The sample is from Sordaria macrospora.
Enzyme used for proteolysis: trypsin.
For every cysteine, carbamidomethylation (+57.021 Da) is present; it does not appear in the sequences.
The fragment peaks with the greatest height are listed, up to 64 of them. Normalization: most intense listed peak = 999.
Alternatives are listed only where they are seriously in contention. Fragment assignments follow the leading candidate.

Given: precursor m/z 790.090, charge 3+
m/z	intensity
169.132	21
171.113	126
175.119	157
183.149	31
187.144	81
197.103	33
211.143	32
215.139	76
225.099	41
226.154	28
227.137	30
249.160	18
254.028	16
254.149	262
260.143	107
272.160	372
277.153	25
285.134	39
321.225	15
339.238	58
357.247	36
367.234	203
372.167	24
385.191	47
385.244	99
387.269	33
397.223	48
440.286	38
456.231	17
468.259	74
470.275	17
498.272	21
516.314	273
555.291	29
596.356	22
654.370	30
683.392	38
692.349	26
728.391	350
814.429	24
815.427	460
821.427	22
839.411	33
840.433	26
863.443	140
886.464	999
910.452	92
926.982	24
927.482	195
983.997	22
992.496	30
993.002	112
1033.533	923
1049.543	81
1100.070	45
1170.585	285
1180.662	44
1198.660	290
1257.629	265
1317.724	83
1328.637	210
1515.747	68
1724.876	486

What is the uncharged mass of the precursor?
2367.248 Da = 3 × (m/z − 1.00728).

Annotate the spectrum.
175.119,y1 +R
387.269,y3 +LV
516.314,y4 +E
728.391,y6 +PD
815.427,y7 +S
886.464,y8 +A
1033.533,y9 +F
1170.585,y10 +H
1257.629,y11 +S
1724.876,y15
992.496,y17++ +MK
171.113,b2 +GL
272.160,b3 +T
385.244,b4 +L
1198.660,b11
926.982,b17++
983.997,y17-NH3++
254.149,b3-H2O
367.234,b4-H2O
498.272,b5-H2O
1180.662,b11-H2O
1317.724,b12-H2O
357.247,a4
183.149,int. PL-CO
187.144,int. LT-CO
197.103,int. SH-CO
211.143,int. PL
215.139,int. LT
225.099,int. SH
226.154,int. KP
260.143,int. MK
285.134,int. HF
339.238,int. KPL
372.167,int. SHF
397.223,int. PLW
468.259,int. PLWA
555.291,int. PLWAS
692.349,int. PLWASH

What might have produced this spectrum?
GLTLMKPLWASHFASPDELVR
Chance of being right: 0.99
Alternative assignments: nothing close

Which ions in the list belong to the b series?
b2, b3, b4, b11 and b17.

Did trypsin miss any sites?
The peptide contains none.